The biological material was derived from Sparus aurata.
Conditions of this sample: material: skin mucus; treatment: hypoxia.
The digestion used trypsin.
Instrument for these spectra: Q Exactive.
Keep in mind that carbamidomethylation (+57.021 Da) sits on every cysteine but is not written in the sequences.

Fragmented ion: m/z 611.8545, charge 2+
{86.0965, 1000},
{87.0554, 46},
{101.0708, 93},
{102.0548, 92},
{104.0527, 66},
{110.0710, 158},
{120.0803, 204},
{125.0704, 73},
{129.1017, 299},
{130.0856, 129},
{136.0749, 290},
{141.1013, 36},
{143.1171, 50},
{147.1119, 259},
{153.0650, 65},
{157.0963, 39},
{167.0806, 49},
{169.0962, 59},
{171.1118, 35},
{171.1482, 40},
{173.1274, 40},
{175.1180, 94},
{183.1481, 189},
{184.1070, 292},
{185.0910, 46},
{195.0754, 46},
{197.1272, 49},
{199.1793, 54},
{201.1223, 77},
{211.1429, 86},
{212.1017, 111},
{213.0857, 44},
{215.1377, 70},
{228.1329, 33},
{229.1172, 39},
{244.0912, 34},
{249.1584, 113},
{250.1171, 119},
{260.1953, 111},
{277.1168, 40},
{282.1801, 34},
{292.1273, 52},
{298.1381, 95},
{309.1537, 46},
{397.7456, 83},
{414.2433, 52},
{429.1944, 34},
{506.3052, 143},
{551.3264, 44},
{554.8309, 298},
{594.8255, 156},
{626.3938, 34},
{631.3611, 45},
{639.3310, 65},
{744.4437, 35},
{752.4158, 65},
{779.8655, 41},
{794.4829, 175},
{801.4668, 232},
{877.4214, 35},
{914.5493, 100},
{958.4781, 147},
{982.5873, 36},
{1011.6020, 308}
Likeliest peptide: NPPLGLEEILK 0.99
Modified residues: none | Calculated monoisotopic mass: 1221.6969 Da | Error: -2.0 ppm | Cleavages seen: 8 of 10 | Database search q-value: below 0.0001 | Protein: Hsp70-binding protein 1 (HSPBP1, A0A671VRU3) | Protein positions: 285-295 | Organism: Sparus aurata | Precursor neutral mass: 1221.694 Da | Order not fixed by the main ion series: E7-I9
Fragment matches: y1 (147.1119), y2 (260.1953), y5 (631.3611), y6 (744.4437), y7 (801.4668), y8 (914.5493), y9 (1011.6020), y9 2+ (506.3052), y10 2+ (554.8309), b2 (212.1017), b3 (309.1537), y1-H2O (129.1017), y1-NH3 (130.0856), b2-NH3 (195.0754), b3-NH3 (292.1273), a1 (87.0554), a2 (184.1070), internal LG-CO (143.1171), internal LG (171.1118), internal PL-CO (183.1481), internal PL (211.1429), internal GLEE (429.1944), internal PLGLEE (639.3310), imm. L/I (86.0965), imm. E (102.0548)